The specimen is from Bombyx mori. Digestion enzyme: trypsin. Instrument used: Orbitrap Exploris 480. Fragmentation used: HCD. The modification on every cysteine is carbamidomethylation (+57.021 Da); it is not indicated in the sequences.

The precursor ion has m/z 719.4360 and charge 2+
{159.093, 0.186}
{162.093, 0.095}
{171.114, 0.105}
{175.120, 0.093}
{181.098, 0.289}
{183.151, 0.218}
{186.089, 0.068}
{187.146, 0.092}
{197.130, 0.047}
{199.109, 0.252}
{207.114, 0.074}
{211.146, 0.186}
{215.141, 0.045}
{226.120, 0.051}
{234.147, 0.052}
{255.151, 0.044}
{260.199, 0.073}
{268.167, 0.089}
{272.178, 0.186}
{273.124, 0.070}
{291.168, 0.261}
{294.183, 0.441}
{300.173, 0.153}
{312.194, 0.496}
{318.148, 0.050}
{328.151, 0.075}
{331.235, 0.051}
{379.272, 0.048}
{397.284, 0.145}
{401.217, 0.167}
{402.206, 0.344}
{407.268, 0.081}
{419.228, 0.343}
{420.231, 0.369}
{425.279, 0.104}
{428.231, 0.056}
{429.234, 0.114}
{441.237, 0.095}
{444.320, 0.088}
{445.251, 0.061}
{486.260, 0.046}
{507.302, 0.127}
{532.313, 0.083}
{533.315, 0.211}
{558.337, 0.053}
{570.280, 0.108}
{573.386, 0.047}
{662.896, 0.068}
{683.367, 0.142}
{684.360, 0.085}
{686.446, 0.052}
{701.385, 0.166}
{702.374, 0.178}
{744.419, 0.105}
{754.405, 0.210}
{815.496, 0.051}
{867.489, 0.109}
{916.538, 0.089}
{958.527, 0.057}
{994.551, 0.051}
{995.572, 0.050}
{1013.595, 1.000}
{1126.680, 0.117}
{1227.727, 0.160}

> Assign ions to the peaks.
[(260.199, "y2"), (331.235, "y3"), (444.320, "y4"), (686.446, "y6"), (815.496, "y7"), (916.538, "y8"), (1013.595, "y9"), (507.302, "y9^2"), (1126.680, "y10"), (1227.727, "y11"), (662.896, "y12^2"), (211.146, "b2"), (312.194, "b3"), (425.279, "b4"), (994.551, "b9"), (294.183, "b3-H2O"), (407.268, "b4-H2O"), (183.151, "a2"), (397.284, "a4"), (328.151, "PTE internal"), (441.237, "LPTE internal"), (570.280, "PTEIE internal"), (683.367, "PTEIEL internal")]

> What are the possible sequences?
  LPTLPTEIELAIK 99%

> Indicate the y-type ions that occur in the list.
y2, y3, y4, y6, y7, y8, y9, y10, y11 and y12.

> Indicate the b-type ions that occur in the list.
b2, b3, b4 and b9.

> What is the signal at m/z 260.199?
m/z 260.199, ion y2, the last 2 residues (IK), charge 1+.

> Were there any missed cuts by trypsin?
No, none.